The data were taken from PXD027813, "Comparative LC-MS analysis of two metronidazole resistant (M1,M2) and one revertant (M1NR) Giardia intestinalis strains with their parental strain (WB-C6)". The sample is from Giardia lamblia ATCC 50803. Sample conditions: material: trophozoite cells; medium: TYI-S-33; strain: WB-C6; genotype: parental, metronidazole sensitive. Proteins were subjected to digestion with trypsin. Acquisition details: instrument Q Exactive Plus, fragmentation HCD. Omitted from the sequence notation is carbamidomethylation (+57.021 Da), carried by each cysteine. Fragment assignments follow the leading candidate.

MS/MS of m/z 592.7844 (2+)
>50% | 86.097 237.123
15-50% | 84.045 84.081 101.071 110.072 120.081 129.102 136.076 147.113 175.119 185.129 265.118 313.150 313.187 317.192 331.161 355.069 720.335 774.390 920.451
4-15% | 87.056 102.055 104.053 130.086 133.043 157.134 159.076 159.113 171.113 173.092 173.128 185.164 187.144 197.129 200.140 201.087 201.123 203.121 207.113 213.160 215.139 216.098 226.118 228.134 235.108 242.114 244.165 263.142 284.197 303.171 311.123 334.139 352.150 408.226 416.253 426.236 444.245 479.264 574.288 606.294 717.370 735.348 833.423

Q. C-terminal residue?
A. K, that is, lysine.

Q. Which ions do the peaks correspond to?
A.
84.08 → Imm-K-NH3
86.10 → Imm-L/I
87.06 → Imm-N
129.10 → y1-H2O
130.09 → y1-NH3
133.04 → Imm-C(cam)
136.08 → Imm-Y
147.11 → y1
237.12 → a2
244.17 → y2
265.12 → b2
334.14 → b3-H2O
352.15 → b3
606.29 → y5
720.34 → y6
833.42 → y7
920.45 → y8

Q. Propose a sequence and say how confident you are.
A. TYSLNTCTPK [99%]